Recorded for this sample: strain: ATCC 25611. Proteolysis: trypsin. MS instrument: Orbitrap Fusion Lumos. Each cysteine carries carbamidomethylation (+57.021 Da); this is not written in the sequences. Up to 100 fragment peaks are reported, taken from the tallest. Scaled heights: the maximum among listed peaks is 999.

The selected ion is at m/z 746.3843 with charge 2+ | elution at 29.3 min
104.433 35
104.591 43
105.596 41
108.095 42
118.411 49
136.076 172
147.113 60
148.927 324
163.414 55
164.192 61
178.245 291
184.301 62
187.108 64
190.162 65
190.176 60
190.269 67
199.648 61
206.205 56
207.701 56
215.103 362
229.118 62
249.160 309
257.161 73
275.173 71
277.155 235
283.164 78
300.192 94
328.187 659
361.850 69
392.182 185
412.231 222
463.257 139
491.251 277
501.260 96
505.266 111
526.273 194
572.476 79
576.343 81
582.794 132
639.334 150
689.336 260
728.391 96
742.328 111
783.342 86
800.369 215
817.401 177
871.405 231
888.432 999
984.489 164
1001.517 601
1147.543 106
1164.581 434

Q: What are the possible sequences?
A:
#1 VDIYLAQYNHQK, probability 0.99

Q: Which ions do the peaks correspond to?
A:
mz,ion
147.113,y_1
275.173,y_2
412.231,y_3
526.273,y_4
689.336,y_5
817.401,y_6
888.432,y_7
1001.517,y_8
501.260,y_8^2
1164.581,y_9
582.794,y_9^2
639.334,y_10^2
215.103,b_2
328.187,b_3
491.251,b_4
257.161,y_2-H2O
800.369,y_6-NH3
871.405,y_7-NH3
984.489,y_8-NH3
1147.543,y_9-NH3
187.108,a_2
300.192,a_3
463.257,a_4
229.118,DI internal
249.160,IY-CO internal
277.155,IY internal
392.182,DIY internal
505.266,DIYL internal
136.076,immonium Y

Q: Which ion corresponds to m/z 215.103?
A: Ion: b_2. m/z: 215.103. Corresponds to the first 2 residues (VD), charge 1+.

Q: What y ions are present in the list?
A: y1, y2, y3, y4, y5, y6, y7, y8, y9 and y10.

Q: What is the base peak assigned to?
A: The peak at m/z 888.432 comes from y_7, that is, the last 7 residues (AQYNHQK), charge 1+.